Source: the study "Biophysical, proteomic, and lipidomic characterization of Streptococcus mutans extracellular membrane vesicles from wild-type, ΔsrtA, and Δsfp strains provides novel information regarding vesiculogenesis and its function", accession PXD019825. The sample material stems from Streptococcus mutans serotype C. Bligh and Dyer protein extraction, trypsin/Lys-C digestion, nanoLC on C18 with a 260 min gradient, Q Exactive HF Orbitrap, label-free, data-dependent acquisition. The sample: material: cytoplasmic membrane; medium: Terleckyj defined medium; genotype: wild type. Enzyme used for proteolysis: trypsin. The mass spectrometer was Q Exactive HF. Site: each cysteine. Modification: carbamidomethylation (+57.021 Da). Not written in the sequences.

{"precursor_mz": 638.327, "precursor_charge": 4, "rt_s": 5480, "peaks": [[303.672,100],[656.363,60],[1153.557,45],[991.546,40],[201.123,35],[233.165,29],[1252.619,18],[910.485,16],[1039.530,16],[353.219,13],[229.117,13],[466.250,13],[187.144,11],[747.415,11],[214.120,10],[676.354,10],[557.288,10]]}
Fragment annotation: y6 = 747.415, y7 +Y = 910.485, y8 +E = 1039.530, y9 +N = 1153.557, y10 +V = 1252.619, y11++ +V = 676.354, b2 +DL = 229.117, b5 +AKE = 557.288, b6 +V = 656.363, a2 = 201.123
Candidate peptides:
1. DLAKEVIAEDDVVNEYETKLEK, probability 90%
Formula: C111H180N26O42; Share of listed intensity explained: 52%; Cleavages seen: 9 of 21; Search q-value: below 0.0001; From protein: Phosphate-specific transport system accessory protein PhoU (phoU, A0AAX1K416); Protein positions: 41-62; Residues whose order the peaks leave open: D1-L2, A3-E5, I7-D11, E17-K22